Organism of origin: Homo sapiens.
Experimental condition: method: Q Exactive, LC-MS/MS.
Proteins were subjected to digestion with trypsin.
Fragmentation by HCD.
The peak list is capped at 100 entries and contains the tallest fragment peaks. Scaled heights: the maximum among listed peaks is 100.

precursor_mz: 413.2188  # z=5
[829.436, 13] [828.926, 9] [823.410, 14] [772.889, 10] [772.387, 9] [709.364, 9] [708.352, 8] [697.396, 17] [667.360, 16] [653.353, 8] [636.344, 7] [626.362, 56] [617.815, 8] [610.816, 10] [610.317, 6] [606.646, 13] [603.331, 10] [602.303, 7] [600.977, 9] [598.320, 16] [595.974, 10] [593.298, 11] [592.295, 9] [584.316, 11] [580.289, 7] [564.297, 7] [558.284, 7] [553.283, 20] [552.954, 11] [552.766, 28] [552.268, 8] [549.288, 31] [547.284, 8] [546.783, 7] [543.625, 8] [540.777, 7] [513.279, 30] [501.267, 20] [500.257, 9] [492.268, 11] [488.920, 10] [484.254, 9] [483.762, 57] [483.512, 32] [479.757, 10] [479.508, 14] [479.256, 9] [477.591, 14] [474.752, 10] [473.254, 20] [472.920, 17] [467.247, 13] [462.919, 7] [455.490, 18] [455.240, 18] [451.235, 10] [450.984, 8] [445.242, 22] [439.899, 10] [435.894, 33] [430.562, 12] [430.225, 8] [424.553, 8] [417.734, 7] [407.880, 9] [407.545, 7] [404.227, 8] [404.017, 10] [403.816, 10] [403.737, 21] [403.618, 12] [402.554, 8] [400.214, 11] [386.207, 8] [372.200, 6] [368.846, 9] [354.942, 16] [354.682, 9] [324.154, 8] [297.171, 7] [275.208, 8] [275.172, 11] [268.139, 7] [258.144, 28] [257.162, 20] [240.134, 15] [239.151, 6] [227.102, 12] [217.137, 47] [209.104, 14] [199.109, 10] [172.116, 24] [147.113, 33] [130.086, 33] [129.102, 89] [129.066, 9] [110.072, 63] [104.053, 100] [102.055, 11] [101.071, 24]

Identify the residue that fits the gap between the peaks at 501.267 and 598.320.
The distance between the peaks is 97.053, which fits the residue mass of proline (P), 97.053.

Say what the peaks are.
101.071	imm. Q
102.055	imm. E
104.053	imm. M
110.072	imm. H
129.102	y1-H2O
130.086	y1-NH3
147.113	y1
217.137	a2
257.162	y2-H2O
258.144	y2-NH3
275.172	y2
324.154	int. PPE
372.200	int. NTR
386.207	y3-H2O
435.894	y11(3+)
488.920	b12(3+)
492.268	y8(2+)
500.257	int. NTRQ
501.267	y4
513.279	int. QRID
540.777	y9-NH3(2+)
549.288	y9(2+)
598.320	y5
606.646	y15(3+)
617.815	y10(2+)
772.889	b13-NH3(2+)

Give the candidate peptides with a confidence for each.
MLQRIDAHNTRQPPEQK (confidence 99%)